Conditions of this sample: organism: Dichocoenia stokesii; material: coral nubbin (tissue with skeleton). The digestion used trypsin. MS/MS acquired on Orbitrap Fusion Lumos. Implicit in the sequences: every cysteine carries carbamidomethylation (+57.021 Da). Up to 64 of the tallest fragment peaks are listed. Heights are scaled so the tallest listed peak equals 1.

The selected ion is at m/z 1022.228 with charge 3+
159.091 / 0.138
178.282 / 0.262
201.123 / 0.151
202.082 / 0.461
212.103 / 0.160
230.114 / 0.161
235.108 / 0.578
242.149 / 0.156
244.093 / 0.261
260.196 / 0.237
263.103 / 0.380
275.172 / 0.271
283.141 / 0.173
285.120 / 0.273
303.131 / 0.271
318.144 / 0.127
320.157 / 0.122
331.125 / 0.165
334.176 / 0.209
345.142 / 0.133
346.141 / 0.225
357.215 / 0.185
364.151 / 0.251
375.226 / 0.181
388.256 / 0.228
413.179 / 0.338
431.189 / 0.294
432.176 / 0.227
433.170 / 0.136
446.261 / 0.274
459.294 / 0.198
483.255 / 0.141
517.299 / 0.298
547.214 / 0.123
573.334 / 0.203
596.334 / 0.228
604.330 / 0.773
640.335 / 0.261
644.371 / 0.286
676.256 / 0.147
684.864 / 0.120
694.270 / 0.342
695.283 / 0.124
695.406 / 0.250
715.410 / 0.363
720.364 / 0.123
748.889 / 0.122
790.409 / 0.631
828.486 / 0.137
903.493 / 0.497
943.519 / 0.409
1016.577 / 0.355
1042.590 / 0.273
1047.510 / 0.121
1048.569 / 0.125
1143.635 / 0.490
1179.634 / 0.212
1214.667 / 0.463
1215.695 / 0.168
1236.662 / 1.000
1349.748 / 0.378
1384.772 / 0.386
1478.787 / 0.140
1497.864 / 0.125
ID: SNTQPGQTVLVTAAAGALGLATVDLAANALGAK (very strong, 99%)
Modified residues: none
Monoisotopic mass: 3063.6564 Da
Share of listed intensity explained: 36%
Bond coverage: 16 of 32
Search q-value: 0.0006
Peak annotations: 1143.64 (y12+) | 1214.67 (y13+) | 202.08 (b2+) | 943.52 (y10+) | 1384.77 (y15+) | 715.41 (y8+) | 413.18 (b4-H2O+) | 431.19 (b4+) | 644.37 (y7+) | 1042.59 (y11+) | 285.12 (b3-H2O+) | 275.17 (y3+) | 303.13 (b3+) | 388.26 (y4+) | 573.33 (y6+) | 459.29 (y5+) | 283.14 (internal-QPG) | 242.15 (internal-GAL) | 201.12 (y2-NH3+) | 483.26 (internal-PGQTV) | 828.49 (y9+) | 1497.86 (y16+)